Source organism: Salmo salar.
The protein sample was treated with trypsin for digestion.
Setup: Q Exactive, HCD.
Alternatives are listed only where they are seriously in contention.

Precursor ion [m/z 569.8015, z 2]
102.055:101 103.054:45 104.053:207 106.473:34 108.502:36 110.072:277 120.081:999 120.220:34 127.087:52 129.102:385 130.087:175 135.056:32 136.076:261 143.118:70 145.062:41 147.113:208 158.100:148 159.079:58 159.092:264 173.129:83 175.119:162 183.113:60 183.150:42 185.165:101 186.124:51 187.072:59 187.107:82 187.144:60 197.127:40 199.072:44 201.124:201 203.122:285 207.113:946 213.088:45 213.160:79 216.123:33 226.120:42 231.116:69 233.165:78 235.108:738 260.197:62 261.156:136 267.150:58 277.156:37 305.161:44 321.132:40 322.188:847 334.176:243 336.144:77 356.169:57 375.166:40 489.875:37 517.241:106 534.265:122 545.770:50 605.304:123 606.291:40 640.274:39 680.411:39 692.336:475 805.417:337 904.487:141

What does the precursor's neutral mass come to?
Take the m/z, subtract 1.00728, multiply what remains by 2, and you get 1137.588 Da.

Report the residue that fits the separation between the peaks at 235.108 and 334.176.
Here the gap is 99.068, a match for valine (V) with its residue mass of 99.068.

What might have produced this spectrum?
SFVLSAPDFR
Estimated confidence: fairly high

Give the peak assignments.
m/z 175.12: y1
m/z 322.19: y2
m/z 534.27: y4
m/z 605.30: y5
m/z 692.34: y6
m/z 805.42: y7
m/z 904.49: y8
m/z 235.11: b2
m/z 334.18: b3
m/z 305.16: y2-NH3
m/z 517.24: y4-NH3
m/z 207.11: a2
m/z 173.13: LS-CO internal
m/z 183.11: LS-H2O internal
m/z 185.17: VL-CO internal
m/z 201.12: LS internal
m/z 213.09: PD internal
m/z 213.16: VL internal
m/z 120.08: F immonium

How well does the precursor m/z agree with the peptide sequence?
We calculate m/z 569.7982, so the error is +5.8 ppm.